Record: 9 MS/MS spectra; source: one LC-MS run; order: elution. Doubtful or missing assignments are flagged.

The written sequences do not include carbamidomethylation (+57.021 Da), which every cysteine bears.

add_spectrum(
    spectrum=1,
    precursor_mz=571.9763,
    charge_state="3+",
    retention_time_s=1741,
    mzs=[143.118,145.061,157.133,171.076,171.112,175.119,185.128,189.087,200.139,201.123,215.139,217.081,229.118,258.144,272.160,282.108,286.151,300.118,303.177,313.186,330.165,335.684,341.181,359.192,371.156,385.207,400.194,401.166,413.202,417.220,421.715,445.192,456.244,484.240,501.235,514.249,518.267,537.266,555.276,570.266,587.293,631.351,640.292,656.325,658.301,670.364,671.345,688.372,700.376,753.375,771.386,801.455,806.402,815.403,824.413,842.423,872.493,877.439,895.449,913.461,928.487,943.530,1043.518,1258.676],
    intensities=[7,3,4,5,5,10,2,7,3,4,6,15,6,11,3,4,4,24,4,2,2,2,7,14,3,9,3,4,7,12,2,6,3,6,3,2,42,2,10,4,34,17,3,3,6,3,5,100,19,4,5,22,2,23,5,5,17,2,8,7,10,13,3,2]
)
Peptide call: AGLTAEDIAALGITNQR
Match confidence: likely, 75%
Close rivals: something unlisted [long shot, 25%]
Measured neutral mass: 1712.907 Da
Fragment annotation: 143.118: internal GL-CO, 157.133: internal IA-CO, 171.112: internal GL, 175.119: y1, 185.128: internal IA, 201.123: internal DI-CO, 215.139: internal LT, 229.118: internal DI, 272.160: internal GLT, 286.151: y2-NH3, 303.177: y2, 313.186: internal AALG, 335.684: y6-H2O^2, 400.194: y3-NH3, 417.220: y3, 501.235: y4-NH3, 518.267: y4, 631.351: y5, 640.292: b7-H2O, 658.301: b7, 670.364: y6-H2O, 671.345: y6-NH3, 688.372: y6, 753.375: b8-H2O, 771.386: b8, 801.455: y7, 824.413: b9-H2O, 842.423: b9, 872.493: y8, 895.449: b10-H2O, 913.461: b10, 943.530: y9

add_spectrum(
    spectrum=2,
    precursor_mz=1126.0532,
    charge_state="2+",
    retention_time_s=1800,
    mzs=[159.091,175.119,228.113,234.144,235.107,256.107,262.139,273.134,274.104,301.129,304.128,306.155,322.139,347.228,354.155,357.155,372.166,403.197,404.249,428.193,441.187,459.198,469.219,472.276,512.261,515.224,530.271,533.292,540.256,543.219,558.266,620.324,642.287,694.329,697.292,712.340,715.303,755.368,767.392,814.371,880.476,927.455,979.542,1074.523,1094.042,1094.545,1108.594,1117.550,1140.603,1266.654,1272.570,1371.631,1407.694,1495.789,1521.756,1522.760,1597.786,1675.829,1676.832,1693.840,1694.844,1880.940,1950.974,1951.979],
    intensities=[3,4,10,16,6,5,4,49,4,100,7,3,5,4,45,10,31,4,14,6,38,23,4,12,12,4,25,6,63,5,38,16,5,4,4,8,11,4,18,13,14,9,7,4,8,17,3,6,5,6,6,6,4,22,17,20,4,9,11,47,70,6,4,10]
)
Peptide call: HYASVPGW(ox)ASAEVIFSEGLSK
Match confidence: likely, 70%
Close rivals: something unlisted [long shot, 30%]
Measured neutral mass: 2250.092 Da
Fragment annotation: 159.091: imm W, 234.144: y2, 235.107: internal YA, 273.134: a2, 274.104: internal SEG, 301.129: b2, 304.128: internal YAS-H2O, 322.139: internal YAS, 347.228: y3, 354.155: b3-H2O, 357.155: internal PGW(ox), 372.166: b3, 404.249: y4, 428.193: internal PGW(ox)A, 441.187: b4-H2O, 459.198: b4, 515.224: internal PGW(ox)AS, 530.271: a5, 533.292: y5, 540.256: b5-H2O, 558.266: b5, 620.324: y6, 694.329: b7-H2O, 712.340: b7, 767.392: y7, 880.476: y8, 979.542: y9, 1108.594: y10, 1266.654: y12, 1272.570: b12, 1371.631: b13, 1521.756: y14-H2O, 1522.760: y14-H2O+i, 1675.829: y16-H2O, 1676.832: y16-H2O+i, 1693.840: y16, 1694.844: y16+i, 1950.974: y19

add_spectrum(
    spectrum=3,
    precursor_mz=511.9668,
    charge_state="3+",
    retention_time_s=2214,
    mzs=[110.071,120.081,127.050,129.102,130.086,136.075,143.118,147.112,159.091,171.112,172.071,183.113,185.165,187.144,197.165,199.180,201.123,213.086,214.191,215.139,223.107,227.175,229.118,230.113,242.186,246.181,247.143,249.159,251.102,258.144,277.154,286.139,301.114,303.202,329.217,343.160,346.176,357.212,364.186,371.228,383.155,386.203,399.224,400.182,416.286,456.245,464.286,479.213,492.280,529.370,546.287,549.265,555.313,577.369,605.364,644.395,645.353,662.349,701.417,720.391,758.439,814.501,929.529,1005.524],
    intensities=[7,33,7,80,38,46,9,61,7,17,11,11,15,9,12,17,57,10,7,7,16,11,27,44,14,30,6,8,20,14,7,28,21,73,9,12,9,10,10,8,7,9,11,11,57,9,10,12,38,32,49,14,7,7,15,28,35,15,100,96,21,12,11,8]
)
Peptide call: SGIQYLILVGNEVK isolated at M+1
Match confidence: very likely, 90%
Species: Coprothermobacter proteolyticus | Measured neutral mass: 1532.879 Da (M+1 peak) | Residues the ladder does not order: S1-I3, G10-E12
Fragment annotation: 127.050: b2-H2O, 129.102: y1-H2O, 130.086: y1-NH3, 136.075: imm Y, 147.112: y1, 246.181: y2, 258.144: b3, 301.114: internal GNE, 343.160: internal NEV, 357.212: y3-H2O, 386.203: b4, 400.182: internal VGNE, 546.287: y5, 549.265: b5, 645.353: y6, 662.349: b6, 758.439: y7

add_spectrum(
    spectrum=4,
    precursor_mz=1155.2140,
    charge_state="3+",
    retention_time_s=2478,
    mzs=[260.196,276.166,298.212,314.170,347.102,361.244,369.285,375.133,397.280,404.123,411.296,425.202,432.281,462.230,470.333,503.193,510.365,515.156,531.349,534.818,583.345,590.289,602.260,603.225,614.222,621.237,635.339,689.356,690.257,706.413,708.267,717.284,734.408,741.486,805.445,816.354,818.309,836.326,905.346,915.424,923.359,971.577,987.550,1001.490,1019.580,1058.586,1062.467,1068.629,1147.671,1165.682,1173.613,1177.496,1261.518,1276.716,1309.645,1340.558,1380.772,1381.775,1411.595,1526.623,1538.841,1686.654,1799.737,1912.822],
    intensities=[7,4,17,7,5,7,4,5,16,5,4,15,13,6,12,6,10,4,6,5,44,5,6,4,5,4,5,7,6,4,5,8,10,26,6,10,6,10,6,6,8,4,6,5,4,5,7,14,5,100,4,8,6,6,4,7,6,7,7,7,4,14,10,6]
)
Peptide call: AIEAGCDVVDCAISPMSM(ox)GTSQPPTEPLVATLK isolated at M+2
Match confidence: toss-up, 50%
Close rivals: AIEAGCDVVDCAISPM(ox)SMGTSQPPTEPLVATLK isolated at M+2 [toss-up, 45%]
Same sequence; the site is what is uncertain.
Species: Acetivibrio thermocellus | Measured neutral mass: 3462.620 Da (M+2 peak)
Fragment annotation for the first candidate: 260.196: y2, 314.170: b3, 347.102: internal DCA, 361.244: y3, 375.133: internal CDV, 404.123: internal AGCD, 425.202: internal PPTE, 432.281: y4, 531.349: y5, 534.818: y10^2, 583.345: y11^2, 602.260: b6, 621.237: internal PMSM(ox)GT, 635.339: internal PPTEPL, 717.284: b7, 741.486: y7, 816.354: b8, 915.424: b9, 971.577: y9, 1068.629: y10, 1147.671: y11-H2O, 1165.682: y11, 1261.518: b12, 1276.716: y12-NH3, 1380.772: y13, 1381.775: y13+i, 1538.841: y15

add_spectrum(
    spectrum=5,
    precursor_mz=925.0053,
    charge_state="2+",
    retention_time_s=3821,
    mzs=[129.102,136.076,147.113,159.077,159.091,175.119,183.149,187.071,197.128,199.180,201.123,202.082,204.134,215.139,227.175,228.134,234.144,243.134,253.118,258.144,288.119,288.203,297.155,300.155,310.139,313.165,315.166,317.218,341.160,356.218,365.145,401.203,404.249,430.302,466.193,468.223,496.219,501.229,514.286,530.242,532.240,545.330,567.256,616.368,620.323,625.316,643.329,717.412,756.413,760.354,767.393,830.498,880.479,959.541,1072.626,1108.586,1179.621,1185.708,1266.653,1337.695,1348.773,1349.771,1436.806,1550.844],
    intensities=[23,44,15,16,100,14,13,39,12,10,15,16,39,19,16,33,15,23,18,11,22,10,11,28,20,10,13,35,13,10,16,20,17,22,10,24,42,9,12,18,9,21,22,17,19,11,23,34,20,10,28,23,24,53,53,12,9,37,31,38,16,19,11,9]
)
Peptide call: GELNSYLIEITADILGK
Match confidence: near certain, 99%
Mass error: +4.3 ppm | Species: Tepidanaerobacter acetatoxydans | Measured neutral mass: 1847.996 Da | Residues the ladder does not order: G1-E2, N4-S5
Fragment annotation: 129.102: y1-H2O, 136.076: imm Y, 147.113: y1, 159.077: a2, 187.071: b2, 204.134: y2, 288.119: internal TAD, 297.155: internal LNS-H2O, 300.155: b3, 315.166: internal LNS, 317.218: y3, 356.218: internal LIE, 365.145: internal NSY, 401.203: internal ITAD, 430.302: y4, 501.229: b5, 545.330: y5, 616.368: y6, 717.412: y7, 760.354: b7-NH3, 830.498: y8, 959.541: y9, 1072.626: y10, 1185.708: y11, 1348.773: y12, 1349.771: y12+i

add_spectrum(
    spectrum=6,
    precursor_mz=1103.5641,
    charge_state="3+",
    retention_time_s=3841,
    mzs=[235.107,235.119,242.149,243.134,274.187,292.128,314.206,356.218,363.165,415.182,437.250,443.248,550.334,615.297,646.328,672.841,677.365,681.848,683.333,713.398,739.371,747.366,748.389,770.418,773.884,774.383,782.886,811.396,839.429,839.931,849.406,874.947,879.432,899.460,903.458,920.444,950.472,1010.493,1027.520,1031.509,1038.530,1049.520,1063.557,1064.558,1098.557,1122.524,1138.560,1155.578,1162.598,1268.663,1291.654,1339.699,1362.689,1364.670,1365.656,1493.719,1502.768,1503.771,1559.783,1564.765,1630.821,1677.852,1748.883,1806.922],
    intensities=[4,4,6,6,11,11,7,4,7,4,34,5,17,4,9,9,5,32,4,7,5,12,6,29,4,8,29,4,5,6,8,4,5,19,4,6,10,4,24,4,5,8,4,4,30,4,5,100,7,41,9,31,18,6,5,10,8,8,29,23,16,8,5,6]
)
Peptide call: unassigned
Measured neutral mass: 3307.670 Da

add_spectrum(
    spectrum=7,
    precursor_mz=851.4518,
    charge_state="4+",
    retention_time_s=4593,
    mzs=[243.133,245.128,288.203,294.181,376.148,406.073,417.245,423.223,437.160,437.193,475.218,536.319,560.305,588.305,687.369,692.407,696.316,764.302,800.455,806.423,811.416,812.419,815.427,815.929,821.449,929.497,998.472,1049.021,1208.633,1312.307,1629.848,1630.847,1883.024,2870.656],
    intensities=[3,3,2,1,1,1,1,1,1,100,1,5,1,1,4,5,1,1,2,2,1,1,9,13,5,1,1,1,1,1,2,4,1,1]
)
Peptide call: EIPYDVLVLATGGSPFIPPVEGTDLEGVFTIR isolated at M+1
Match confidence: toss-up, 60%
Close rivals: something unlisted [toss-up, 40%]
Measured neutral mass: 3401.778 Da (M+1 peak)
Fragment annotation: 243.133: b2, 288.203: y2, 536.319: y4, 692.407: y6, 806.423: y15-H2O^2, 812.419: b7-H2O, 815.427: y15^2, 815.929: y15^2+i, 821.449: y7, 929.497: b8, 1629.848: y15, 1630.847: y15+i

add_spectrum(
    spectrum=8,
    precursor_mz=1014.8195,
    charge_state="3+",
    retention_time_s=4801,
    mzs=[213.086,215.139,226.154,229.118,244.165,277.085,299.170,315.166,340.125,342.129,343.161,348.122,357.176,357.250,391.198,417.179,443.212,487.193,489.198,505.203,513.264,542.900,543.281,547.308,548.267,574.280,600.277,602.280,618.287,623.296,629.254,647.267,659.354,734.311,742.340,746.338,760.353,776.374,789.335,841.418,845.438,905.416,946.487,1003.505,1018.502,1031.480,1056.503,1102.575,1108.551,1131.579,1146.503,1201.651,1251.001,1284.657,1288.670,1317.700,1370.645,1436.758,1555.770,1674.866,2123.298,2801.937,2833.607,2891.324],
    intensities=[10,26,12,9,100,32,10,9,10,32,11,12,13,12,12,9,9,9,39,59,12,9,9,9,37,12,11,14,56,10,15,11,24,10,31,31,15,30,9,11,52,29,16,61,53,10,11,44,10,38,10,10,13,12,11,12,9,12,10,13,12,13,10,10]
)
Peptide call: GDFGGAIGAVDDALM(ox)EAFSVVGTPDEFIPK isolated at M+1
Match confidence: very likely, 90%
Species: Methanothermobacter thermautotrophicus | Measured neutral mass: 3041.437 Da (M+1 peak) | Residues the ladder does not order: G1-A6, G8-A9, V10-A13, L14-F18, P24-F27, P29-K30
Fragment annotation: 226.154: y2-H2O, 244.165: y2, 299.170: internal GGAI, 342.129: internal PDE, 343.161: internal GAVD, 348.122: internal M(ox)EA, 357.250: y3, 487.193: b6-H2O, 489.198: internal PDEF, 505.203: b6, 543.281: y10-NH3^2, 600.277: b7-H2O, 602.280: internal PDEFI, 618.287: b7, 746.338: b9, 845.438: y7, 946.487: y8, 1003.505: y9, 1102.575: y10, 1146.503: b13, 1201.651: y11, 1288.670: y12

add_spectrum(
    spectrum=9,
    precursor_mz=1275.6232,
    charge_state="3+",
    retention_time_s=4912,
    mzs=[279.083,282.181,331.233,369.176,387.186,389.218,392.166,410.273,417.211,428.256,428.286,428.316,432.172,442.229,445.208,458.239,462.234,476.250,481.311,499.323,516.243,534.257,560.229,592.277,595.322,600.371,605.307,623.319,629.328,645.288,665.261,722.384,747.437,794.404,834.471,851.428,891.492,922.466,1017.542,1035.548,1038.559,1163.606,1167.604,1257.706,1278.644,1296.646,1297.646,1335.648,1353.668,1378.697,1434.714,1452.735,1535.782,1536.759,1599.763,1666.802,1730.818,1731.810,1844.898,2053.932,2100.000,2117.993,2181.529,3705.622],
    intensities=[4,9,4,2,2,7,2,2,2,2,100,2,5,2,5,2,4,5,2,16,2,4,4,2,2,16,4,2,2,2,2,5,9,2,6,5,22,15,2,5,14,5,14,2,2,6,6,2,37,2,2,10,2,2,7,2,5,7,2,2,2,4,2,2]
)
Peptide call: FLQSFVEALQNTTDIGSELMM(ox)VGEEFGSFTAPALK isolated at M+1
Match confidence: very likely, 90%
Close rivals: FLQSFVEALQNTTDIGSELM(ox)MVGEEFGSFTAPALK isolated at M+1 [long shot, 5%]
Same sequence; the site is what is uncertain.
Species: Coprothermobacter proteolyticus | Measured neutral mass: 3823.848 Da (M+1 peak) | Residues the ladder does not order: F1-Q3, N11-T12, T13-L19, A33-K35
Fragment annotation for the first candidate: 279.083: internal MM(ox), 282.181: internal PAL, 331.233: y3, 387.186: internal TDIG, 389.218: b3, 392.166: internal LMM(ox), 410.273: y4-H2O, 417.211: internal FTAP, 428.286: y4, 432.172: internal NTTD, 442.229: internal EALQ, 458.239: b4-H2O, 462.234: internal QSFV, 476.250: b4, 499.323: y5, 595.322: a5, 600.371: y6, 605.307: b5-H2O, 623.319: b5, 722.384: b6, 747.437: y7, 834.471: y8, 851.428: b7, 891.492: y9, 922.466: b8, 1017.542: b9-H2O, 1035.548: b9, 1038.559: y10, 1163.606: b10, 1167.604: y11, 1278.644: y12-H2O, 1296.646: y12, 1297.646: y12+i, 1335.648: y13-H2O, 1353.668: y13, 1378.697: b12, 1434.714: y14-H2O, 1452.735: y14, 1599.763: y15, 1666.802: y16-CH4SO, 1730.818: y16, 1731.810: y16+i

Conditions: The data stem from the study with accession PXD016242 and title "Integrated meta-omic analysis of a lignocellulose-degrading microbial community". The sample: organism: SEM1b microbial consortium (Ruminiclostridium thermocellum, Coprothermobacter proteolyticus, Methanothermobacter thermautotrophicus and others); material: cells from culture; medium: spruce cellulose medium; time: 18 h. The digesting enzyme was trypsin. Fragmentation was carried out by HCD, with Q Exactive as the instrument.